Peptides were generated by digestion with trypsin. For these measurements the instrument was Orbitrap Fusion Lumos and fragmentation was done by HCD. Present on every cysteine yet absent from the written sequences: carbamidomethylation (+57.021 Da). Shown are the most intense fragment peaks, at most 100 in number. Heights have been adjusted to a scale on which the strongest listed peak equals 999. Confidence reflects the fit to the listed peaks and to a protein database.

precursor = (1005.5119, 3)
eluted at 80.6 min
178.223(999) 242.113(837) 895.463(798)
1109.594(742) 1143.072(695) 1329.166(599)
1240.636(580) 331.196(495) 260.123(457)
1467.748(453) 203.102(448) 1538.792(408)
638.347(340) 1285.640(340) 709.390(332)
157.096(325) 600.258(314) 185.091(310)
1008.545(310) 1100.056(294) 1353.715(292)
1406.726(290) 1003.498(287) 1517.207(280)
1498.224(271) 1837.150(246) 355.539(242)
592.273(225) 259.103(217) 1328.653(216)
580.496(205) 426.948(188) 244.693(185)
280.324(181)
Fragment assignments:
mz,ion
157.096,int(GV)
185.091,b2-H2O
203.102,b2
242.113,b3-H2O
259.103,int(SGN)
260.123,b3
600.258,b7-NH3
638.347,y5
709.390,y6
895.463,y7
1003.498,b11
1008.545,y8
1109.594,y9
1143.072,y21++
1240.636,y10
1328.653,y25++
1329.166,y25++ isotope
1353.715,y11
1467.748,y12
1538.792,y13
Likeliest peptide: TTGVSGNLSSVGSDTLANLMTLWAEAYKK (confidence 0.99)
PTMs: none
Formula: C131H212N34O45S
Theoretical neutral mass: 3013.5067 Da
Precursor error: +2.4 ppm
Bond coverage: 14 of 28
Precursor neutral mass: 3013.514 Da